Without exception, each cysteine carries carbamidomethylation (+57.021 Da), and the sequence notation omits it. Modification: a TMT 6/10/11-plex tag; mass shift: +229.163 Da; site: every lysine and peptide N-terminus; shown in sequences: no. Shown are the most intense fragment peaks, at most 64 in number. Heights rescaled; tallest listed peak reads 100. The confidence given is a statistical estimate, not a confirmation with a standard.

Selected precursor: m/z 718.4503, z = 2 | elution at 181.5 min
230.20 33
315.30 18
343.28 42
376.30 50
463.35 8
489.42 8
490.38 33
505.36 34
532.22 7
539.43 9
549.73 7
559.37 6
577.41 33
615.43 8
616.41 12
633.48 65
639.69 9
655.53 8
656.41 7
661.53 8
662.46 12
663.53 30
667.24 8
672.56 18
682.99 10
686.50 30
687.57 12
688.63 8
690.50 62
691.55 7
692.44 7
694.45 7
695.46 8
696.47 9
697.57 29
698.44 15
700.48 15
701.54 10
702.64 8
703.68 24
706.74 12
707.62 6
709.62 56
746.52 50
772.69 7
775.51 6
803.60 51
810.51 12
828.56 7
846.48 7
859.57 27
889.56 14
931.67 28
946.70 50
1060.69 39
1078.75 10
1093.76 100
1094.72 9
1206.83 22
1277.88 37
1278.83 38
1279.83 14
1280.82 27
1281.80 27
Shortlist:
#1 IFSLIQEK - 99%
Intensity explained: 59%
Backbone bonds with an ion: 7 of 7
Protein: Centromere-associated protein E (CENPE, Q02224)
Position in protein: 1045-1052
Observed mass: 1434.886 Da
Interpreted peaks: {"315.30": "a1", "343.28": "b1", "376.30": "y1", "490.38": "b2", "505.36": "y2", "559.37": "b3-18", "577.41": "b3", "615.43": "y3-18", "616.41": "y3-17", "633.48": "y3", "662.46": "a4", "672.56": "b4-18", "690.50": "b4", "691.55": "b4 M+1", "709.62": "parent-18^2", "746.52": "y4", "775.51": "a5", "803.60": "b5", "859.57": "y5", "931.67": "b6", "946.70": "y6", "1060.69": "b7", "1093.76": "y7", "1094.72": "y7 M+1"}

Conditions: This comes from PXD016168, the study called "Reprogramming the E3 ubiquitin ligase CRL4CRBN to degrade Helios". Taxonomy: Homo sapiens. For digestion, trypsin was used. Spectra from Orbitrap Fusion Lumos, fragmentation method CID. Fragment m/z values are accurate only to about 0.5.